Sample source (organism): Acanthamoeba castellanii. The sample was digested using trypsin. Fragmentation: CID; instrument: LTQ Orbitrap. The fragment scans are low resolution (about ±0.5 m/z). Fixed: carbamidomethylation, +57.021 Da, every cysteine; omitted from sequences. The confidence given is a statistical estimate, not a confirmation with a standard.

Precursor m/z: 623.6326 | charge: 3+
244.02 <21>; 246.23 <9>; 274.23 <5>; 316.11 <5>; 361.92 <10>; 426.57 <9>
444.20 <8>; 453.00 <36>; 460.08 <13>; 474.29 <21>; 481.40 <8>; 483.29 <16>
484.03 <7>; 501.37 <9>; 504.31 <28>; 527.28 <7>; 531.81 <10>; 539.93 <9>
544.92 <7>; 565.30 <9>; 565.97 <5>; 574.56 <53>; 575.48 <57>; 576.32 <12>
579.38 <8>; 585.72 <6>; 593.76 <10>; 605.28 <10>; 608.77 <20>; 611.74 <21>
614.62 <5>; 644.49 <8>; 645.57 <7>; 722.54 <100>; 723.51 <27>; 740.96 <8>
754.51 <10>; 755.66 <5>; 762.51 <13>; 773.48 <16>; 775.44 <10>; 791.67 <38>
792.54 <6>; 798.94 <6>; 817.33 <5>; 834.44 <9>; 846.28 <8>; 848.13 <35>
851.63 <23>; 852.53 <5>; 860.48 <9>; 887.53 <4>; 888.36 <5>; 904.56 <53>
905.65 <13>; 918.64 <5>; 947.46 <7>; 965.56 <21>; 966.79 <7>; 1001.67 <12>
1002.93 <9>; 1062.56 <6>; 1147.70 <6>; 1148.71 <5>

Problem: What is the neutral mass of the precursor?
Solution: M = (m/z − 1.00728) × 3 = 1867.876 Da.

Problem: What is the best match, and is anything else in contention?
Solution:
1) QLSWEFLNEFDDVAR | 0.99

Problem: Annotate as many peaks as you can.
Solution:
- y2+, 246.23
- y5+, 575.48
- y6+, 722.54
- y6++, 361.92
- y7+, 851.63
- y7++, 426.57
- y8+, 965.56
- y8++, 483.29
- y9++, 539.93
- b5+, 644.49
- b6+, 791.67
- b7+, 904.56
- b7++, 453.00
- b9+, 1147.70
- b9++, 574.56
- b14++, 848.13
- b6-H2O+, 773.48
- y5+ isotope, 576.32
- y6+ isotope, 723.51
- b6+ isotope, 792.54
- y7+ isotope, 852.53
- b7+ isotope, 905.65

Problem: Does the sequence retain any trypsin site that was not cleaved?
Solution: There are none.

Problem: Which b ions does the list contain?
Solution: b5, b6, b7, b9 and b14.